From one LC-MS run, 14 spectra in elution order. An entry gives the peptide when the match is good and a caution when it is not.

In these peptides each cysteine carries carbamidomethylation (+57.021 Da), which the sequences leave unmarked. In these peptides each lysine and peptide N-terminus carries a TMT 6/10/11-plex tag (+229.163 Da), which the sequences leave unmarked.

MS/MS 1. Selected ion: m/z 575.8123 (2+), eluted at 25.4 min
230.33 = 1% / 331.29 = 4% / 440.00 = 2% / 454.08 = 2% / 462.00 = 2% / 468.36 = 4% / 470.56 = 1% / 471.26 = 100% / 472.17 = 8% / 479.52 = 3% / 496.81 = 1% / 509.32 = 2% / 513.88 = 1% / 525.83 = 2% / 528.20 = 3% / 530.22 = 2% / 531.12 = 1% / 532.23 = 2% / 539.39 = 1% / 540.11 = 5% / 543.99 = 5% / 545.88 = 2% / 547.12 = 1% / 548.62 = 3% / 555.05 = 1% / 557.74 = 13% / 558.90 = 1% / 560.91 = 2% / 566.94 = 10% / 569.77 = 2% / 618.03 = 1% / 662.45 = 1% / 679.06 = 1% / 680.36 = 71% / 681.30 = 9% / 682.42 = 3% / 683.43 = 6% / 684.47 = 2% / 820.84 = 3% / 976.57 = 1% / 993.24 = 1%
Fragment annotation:
* 331.29 = b1
* 468.36 = b2
* 471.26 = y4
* 472.17 = y4 M+1
* 566.94 = parent-H2O 2+
* 680.36 = b4
* 681.30 = b4 M+1
* 683.43 = y6
* 684.47 = y6 M+1
* 976.57 = b7
Candidates, best first: {"THPDPAQR": "toss-up"}
Neutral mass: 1149.610 Da

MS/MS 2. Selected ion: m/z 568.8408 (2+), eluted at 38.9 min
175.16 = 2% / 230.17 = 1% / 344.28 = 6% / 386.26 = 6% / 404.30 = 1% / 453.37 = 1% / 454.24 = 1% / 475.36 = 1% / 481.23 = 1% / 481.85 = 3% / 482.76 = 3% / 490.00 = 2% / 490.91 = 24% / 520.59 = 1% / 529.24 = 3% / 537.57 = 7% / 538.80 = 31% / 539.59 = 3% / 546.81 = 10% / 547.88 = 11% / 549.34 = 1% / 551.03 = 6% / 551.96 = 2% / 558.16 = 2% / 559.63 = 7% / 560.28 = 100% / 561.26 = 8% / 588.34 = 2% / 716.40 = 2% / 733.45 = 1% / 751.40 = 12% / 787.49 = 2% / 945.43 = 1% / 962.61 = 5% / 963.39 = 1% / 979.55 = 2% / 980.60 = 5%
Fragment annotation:
* 175.16 = y1
* 481.85 = b7 2+
* 549.34 = b2
* 588.34 = y6
* 751.40 = y7
* 962.61 = b7
Candidates, best first: {"RYLAATGR": "very likely"}
Modifications: only the fixed ones
Calculated mass: 1135.6665 Da
Bonds covered: 3 of 7
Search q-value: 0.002
Neutral mass: 1135.667 Da

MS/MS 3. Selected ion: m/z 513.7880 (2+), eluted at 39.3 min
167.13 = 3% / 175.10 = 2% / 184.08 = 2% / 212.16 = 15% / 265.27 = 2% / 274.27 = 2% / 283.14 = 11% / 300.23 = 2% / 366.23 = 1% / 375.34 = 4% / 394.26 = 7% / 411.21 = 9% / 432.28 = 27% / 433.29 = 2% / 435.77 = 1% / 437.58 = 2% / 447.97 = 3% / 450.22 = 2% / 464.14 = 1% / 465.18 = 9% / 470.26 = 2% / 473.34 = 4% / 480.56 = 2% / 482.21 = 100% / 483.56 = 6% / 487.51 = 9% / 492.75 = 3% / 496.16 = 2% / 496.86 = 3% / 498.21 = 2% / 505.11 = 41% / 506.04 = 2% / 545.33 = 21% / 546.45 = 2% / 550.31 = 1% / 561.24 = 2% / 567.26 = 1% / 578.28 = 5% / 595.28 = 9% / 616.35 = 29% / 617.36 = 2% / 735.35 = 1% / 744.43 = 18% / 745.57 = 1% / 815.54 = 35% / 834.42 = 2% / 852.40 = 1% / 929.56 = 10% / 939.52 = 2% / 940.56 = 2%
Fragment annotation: none
Candidates, best first: no peptide assigned
Neutral mass: 1025.561 Da

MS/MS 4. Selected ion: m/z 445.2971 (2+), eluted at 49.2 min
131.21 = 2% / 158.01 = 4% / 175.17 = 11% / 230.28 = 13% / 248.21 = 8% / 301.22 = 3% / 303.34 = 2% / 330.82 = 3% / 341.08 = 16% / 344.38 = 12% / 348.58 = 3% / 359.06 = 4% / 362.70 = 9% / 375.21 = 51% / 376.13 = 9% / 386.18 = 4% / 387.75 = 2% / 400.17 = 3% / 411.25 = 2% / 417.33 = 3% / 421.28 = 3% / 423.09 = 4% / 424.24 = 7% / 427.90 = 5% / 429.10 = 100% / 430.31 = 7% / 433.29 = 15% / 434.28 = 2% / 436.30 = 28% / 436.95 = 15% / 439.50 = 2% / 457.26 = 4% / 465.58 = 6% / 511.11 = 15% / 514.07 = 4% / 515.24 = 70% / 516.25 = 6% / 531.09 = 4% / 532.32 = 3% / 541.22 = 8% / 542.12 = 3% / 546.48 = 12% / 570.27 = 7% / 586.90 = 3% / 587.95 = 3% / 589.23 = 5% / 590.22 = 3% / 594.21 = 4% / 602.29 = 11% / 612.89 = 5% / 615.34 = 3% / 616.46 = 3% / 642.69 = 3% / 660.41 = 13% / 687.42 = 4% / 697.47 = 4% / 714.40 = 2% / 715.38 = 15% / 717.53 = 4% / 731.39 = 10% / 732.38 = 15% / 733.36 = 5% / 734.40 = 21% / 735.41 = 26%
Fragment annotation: none
Candidates, best first: unidentified
Neutral mass: 888.580 Da

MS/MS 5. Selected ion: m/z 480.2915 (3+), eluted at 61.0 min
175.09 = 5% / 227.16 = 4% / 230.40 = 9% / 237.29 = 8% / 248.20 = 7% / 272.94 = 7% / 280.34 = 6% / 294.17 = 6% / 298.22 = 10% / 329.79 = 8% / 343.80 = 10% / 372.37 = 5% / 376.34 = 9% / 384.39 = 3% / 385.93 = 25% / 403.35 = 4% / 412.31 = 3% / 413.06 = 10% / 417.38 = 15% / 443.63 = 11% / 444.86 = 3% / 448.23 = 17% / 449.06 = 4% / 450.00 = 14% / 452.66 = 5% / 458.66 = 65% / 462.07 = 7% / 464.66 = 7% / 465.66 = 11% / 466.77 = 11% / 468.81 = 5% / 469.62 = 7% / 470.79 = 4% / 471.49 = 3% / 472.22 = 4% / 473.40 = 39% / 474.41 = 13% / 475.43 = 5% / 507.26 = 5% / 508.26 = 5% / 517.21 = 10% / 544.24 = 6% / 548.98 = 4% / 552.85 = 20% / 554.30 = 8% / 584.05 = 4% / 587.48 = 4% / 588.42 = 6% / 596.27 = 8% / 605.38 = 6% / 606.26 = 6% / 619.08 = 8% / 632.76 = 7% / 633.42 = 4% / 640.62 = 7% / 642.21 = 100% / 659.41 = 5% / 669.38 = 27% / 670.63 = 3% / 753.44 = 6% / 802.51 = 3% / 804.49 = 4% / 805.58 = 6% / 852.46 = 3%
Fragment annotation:
* 175.09 = y1
* 343.80 = b2 2+
* 417.38 = b3 2+
* 507.26 = y4
* 517.21 = b5 2+
* 552.85 = b6 2+
* 587.48 = b1
* 606.26 = y5
* 669.38 = b2-NH3
* 753.44 = y6
* 805.58 = a3
* 852.46 = y7
Candidates, best first: {"KVFVTACR": "very likely"}
Modifications: only the fixed ones
Calculated mass: 1437.8532 Da
Bonds covered: 7 of 7
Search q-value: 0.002
Neutral mass: 1437.853 Da

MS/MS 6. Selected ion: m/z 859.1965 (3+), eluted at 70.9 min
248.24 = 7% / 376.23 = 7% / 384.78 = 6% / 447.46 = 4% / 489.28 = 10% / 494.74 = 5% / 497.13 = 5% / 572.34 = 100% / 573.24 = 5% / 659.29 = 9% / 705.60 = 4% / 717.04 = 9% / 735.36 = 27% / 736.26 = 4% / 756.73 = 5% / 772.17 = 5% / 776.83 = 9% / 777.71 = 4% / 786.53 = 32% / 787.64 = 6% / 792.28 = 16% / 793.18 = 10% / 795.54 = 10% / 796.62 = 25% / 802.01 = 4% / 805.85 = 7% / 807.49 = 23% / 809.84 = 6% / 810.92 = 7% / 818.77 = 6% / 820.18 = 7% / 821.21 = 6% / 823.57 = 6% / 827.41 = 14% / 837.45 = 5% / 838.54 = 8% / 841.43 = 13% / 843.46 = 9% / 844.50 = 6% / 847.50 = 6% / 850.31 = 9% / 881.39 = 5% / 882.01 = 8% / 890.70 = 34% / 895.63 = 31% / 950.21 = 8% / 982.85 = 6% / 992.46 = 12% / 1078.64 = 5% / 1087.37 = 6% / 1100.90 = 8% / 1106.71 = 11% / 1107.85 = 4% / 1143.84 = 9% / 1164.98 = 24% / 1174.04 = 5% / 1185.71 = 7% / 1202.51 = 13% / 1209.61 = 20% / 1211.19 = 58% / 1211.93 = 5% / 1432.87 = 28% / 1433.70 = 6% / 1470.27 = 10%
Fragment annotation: none
Candidates, best first: no confident match
Neutral mass: 2574.568 Da

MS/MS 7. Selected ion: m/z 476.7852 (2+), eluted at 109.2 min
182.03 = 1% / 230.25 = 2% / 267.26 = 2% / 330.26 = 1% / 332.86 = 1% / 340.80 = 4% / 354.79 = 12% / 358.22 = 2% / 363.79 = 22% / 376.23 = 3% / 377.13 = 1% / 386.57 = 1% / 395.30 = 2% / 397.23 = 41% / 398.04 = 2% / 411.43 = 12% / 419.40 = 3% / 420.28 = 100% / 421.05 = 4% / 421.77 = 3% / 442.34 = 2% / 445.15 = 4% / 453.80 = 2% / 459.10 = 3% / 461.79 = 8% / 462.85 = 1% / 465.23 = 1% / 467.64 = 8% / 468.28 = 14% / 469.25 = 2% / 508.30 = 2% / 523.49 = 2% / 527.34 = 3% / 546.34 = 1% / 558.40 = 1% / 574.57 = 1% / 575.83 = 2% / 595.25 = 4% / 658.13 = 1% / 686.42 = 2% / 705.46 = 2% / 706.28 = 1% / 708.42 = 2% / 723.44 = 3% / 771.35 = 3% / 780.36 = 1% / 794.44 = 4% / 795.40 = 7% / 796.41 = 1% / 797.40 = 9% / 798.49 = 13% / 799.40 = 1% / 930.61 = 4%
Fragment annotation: none
Candidates, best first: unknown
Neutral mass: 951.556 Da

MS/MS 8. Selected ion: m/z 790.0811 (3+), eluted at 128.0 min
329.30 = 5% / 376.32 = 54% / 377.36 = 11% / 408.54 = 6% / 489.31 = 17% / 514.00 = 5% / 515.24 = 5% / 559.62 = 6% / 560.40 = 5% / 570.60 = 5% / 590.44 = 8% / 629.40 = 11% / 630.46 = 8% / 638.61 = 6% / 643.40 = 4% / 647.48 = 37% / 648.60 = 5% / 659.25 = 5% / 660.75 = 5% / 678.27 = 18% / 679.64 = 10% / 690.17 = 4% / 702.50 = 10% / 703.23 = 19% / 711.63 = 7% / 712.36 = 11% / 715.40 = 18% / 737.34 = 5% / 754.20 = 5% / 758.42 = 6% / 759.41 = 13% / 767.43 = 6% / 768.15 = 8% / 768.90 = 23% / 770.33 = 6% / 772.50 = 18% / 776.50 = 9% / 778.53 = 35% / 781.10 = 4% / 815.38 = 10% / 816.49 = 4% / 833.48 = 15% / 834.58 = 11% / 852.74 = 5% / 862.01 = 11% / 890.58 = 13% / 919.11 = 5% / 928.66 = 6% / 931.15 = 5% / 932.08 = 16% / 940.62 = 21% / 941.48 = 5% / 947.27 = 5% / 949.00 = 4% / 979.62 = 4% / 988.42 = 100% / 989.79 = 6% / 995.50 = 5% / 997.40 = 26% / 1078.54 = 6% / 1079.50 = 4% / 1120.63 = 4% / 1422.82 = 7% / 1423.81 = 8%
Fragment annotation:
* 329.30 = b1
* 376.32 = y1
* 377.36 = y1 M+1
* 489.31 = y2
* 515.24 = b2
* 590.44 = y3
* 629.40 = y4-H2O
* 647.48 = y4
* 648.60 = y4 M+1
* 678.27 = b3
* 702.50 = y11-H2O 2+
* 759.41 = b11-H2O 2+ or y5-NH3
* 776.50 = y5
* 833.48 = y6
* 890.58 = b5
* 928.66 = y7-H2O
* 940.62 = b15 2+
* 988.42 = b16-H2O 2+
* 997.40 = b16 2+
* 1078.54 = b7
* 1079.50 = b7 M+1
* 1422.82 = b10
Candidates, best first: {"VWYPDGMNTELGEGTIK": "near certain"}
Modifications: only the fixed ones
Calculated mass: 2367.2186 Da
Bonds covered: 12 of 16
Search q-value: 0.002
Neutral mass: 2367.221 Da

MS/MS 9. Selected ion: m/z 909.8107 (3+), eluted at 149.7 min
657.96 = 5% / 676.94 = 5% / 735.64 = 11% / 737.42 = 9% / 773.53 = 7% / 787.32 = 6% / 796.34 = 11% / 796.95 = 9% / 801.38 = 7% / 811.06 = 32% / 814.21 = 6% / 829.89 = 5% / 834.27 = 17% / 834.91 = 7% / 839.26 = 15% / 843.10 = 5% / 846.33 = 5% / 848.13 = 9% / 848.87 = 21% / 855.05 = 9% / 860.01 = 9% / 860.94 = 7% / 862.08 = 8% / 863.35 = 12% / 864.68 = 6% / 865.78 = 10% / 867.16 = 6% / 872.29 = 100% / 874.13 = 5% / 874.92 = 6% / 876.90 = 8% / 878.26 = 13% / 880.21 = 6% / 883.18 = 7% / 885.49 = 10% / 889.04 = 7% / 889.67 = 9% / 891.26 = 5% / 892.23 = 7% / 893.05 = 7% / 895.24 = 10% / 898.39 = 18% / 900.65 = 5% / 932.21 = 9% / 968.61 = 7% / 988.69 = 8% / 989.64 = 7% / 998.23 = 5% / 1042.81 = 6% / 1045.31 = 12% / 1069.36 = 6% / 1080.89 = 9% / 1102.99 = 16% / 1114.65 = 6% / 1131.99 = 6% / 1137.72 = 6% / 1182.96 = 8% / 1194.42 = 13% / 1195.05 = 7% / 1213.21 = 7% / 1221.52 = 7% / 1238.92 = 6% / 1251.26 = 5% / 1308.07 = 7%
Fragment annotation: none
Candidates, best first: unknown
Neutral mass: 2726.410 Da

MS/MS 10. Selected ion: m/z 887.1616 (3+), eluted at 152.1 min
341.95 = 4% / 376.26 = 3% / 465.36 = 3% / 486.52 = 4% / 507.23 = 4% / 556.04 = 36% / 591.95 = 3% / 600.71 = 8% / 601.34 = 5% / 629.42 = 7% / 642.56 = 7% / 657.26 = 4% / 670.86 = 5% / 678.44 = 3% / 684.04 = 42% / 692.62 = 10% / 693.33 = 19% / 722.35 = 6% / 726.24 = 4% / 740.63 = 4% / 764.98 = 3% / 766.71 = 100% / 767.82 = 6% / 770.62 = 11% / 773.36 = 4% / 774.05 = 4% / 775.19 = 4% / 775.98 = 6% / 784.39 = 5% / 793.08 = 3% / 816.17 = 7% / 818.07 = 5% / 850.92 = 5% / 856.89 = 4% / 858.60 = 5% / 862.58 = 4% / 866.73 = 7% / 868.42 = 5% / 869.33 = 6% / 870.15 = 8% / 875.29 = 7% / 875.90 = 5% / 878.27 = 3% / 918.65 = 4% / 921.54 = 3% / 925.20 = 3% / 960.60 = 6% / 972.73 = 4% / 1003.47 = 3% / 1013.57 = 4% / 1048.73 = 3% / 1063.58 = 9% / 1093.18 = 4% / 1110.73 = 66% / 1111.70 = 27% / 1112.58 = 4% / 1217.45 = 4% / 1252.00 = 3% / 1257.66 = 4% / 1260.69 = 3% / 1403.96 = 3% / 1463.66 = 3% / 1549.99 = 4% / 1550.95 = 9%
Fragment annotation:
* 556.04 = y11 2+
* 629.42 = y12 2+
* 693.33 = b11-H2O 2+ or b11-NH3 2+
* 766.71 = b12-H2O 2+
* 858.60 = b6
* 1013.57 = y10
* 1110.73 = y11
* 1111.70 = y11 M+1
* 1257.66 = y12
* 1549.99 = b12
Candidates, best first: {"FSLPLALQTTTFPPPGVTTQSAR": "toss-up"}
Neutral mass: 2658.463 Da

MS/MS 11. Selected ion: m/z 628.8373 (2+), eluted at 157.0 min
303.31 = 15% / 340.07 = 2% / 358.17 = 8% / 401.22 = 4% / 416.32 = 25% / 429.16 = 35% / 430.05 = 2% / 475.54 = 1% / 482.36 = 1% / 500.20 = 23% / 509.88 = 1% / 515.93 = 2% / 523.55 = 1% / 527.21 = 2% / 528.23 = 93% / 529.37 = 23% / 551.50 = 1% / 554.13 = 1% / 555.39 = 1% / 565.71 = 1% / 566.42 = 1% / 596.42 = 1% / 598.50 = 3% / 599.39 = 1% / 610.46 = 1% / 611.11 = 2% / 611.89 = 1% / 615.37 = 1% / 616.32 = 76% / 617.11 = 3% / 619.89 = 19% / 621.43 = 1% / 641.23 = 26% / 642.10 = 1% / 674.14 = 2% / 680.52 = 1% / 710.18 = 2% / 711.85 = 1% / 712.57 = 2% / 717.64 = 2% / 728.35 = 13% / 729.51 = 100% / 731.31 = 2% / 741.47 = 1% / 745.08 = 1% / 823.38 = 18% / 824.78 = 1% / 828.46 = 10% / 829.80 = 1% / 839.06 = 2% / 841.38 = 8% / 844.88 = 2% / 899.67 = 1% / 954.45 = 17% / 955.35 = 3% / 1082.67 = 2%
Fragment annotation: none
Candidates, best first: no confident match
Neutral mass: 1255.660 Da

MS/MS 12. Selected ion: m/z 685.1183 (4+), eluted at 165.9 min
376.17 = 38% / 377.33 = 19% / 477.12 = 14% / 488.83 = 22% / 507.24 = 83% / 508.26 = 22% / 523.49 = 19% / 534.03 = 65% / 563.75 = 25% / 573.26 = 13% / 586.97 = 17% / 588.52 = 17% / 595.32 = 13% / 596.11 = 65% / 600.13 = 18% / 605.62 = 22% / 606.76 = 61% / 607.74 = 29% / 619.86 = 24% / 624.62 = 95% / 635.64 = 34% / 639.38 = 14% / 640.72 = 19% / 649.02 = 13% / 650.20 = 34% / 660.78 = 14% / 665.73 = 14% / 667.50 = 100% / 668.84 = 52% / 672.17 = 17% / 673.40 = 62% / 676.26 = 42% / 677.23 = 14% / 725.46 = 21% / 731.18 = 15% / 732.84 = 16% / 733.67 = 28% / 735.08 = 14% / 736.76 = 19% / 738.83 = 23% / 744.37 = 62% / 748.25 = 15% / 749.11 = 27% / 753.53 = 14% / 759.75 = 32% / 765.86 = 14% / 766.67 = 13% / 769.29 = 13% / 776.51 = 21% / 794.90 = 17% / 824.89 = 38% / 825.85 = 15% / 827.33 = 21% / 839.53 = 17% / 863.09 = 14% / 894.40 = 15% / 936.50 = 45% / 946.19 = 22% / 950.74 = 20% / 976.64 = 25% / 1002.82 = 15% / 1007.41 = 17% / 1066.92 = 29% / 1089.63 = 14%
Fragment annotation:
* 376.17 = y1
* 507.24 = y2
* 508.26 = y2 M+1
* 731.18 = y11 2+ or b4-NH3
* 748.25 = b4
* 824.89 = y13 2+
* 946.19 = y15 2+ or b15 2+
* 1089.63 = b7
Candidates, best first: {"FQDQVEITSQDIADAIQVMK": "very likely"}
Modifications: only the fixed ones
Calculated mass: 2736.4410 Da
Bonds covered: 4 of 19
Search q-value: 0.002
Neutral mass: 2736.444 Da

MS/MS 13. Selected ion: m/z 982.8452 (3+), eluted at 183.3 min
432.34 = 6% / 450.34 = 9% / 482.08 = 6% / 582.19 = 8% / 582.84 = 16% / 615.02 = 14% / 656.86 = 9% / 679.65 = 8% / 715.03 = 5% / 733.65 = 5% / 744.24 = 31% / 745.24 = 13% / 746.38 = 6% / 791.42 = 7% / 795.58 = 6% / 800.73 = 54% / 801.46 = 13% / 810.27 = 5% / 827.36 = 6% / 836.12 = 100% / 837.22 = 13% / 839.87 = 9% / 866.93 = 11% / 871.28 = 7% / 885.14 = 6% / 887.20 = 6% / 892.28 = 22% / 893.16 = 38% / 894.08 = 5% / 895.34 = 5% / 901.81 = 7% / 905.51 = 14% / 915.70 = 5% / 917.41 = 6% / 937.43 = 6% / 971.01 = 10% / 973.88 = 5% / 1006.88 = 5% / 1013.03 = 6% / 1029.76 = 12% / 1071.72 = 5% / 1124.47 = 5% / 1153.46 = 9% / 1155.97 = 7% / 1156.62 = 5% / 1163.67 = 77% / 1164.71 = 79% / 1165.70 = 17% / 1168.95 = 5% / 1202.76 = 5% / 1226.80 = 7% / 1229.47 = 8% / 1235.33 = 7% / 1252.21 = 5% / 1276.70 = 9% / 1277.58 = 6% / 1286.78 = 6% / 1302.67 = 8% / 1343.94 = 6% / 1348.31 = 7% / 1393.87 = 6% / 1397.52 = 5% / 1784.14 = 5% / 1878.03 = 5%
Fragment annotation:
* 432.34 = y3-H2O
* 450.34 = y3
* 615.02 = b9 2+
* 679.65 = b10 2+
* 744.24 = b11 2+
* 795.58 = y14 2+
* 800.73 = b12 2+
* 836.12 = b13 2+
* 892.28 = b14 2+
* 905.51 = b6
* 937.43 = y8
* 1163.67 = y10
* 1276.70 = y11
* 1277.58 = y11 M+1
* 1784.14 = b14
Candidates, best first: {"SVSLECPLLEELAIPEMGDLAQFR": "very likely"}
Modifications: only the fixed ones
Calculated mass: 2945.5081 Da
Bonds covered: 9 of 23
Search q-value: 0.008
Neutral mass: 2945.514 Da

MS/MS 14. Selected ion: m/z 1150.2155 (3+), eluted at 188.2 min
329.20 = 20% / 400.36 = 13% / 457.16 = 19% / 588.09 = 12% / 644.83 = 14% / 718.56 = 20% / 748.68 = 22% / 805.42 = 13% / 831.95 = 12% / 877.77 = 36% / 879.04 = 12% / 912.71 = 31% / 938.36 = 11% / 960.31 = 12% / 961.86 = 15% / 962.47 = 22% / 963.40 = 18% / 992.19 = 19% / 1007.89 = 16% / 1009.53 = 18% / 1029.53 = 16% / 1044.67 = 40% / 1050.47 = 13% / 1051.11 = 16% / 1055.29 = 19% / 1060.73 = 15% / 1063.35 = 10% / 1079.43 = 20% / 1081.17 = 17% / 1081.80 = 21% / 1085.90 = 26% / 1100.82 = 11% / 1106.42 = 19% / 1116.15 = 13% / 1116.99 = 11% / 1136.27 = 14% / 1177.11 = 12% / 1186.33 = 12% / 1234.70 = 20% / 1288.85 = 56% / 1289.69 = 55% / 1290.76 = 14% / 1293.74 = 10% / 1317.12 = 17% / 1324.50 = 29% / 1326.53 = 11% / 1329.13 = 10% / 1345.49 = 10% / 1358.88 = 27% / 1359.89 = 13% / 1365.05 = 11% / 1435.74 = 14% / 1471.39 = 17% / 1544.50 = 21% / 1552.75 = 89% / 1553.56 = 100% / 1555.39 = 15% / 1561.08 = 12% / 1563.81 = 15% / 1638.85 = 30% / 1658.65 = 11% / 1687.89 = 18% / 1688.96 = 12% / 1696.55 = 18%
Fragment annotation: none
Candidates, best first: not identified
Neutral mass: 3447.625 Da

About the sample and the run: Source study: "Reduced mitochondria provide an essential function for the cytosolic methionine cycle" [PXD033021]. Biological source: Paratrimastix pyriformis. The study maps the subcellular proteome of the free-living anaerobic flagellate Paratrimastix pyriformis, which has reduced mitochondria, using LOPIT. Differential centrifugation fractions were TMT-labelled, pooled into one multiplex and split into high-pH reversed-phase fractions, to assign proteins to organelles including those of one-carbon folate metabolism. Experimental condition: material: cells; tmt channels: differential centrifugation subcellular fractions (LOPIT). Digestion enzyme: trypsin. Tandem mass spectra were obtained on Orbitrap Fusion by means of CID fragmentation. Fragment m/z values are accurate only to about 0.5.